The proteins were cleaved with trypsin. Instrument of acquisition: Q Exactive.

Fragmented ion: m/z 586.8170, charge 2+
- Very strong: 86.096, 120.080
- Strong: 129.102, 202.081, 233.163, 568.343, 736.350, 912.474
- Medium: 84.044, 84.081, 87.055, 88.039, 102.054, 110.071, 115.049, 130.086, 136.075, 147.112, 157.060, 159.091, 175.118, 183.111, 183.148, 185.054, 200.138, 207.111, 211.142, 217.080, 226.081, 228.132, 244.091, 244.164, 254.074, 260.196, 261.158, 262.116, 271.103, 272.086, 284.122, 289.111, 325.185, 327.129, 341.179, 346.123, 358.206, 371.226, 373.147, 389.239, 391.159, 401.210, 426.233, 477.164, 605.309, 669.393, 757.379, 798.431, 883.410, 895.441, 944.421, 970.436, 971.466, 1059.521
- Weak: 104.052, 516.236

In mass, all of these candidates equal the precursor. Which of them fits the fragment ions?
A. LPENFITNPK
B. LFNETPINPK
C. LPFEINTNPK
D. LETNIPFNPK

B fits best. Series b and y, matched ions: 4 for A, 8 for B, 4 for C and 3 for D.

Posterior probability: 99%
Assignments: imm. E-18 84.044, imm. K-17 84.081, imm. L/I 86.096, imm. N 87.055, imm. E 102.054, imm. F 120.080, y1-18 129.102, y1-17 130.086, y1 147.112, int PI-28 183.148, int IN-28 200.138, int PI 211.142, int NE-18 226.081, int IN 228.132, a2 233.163, int NE 244.091, y2 244.164, b2 261.158, int FN 262.116, int PIN 325.185, y3-17 341.179, y3 358.206, int FNE-18 373.147, int FNE 391.159, int TPIN 426.233, y5 568.343, y6 669.393, y7 798.431, y8-17 895.441, y8 912.474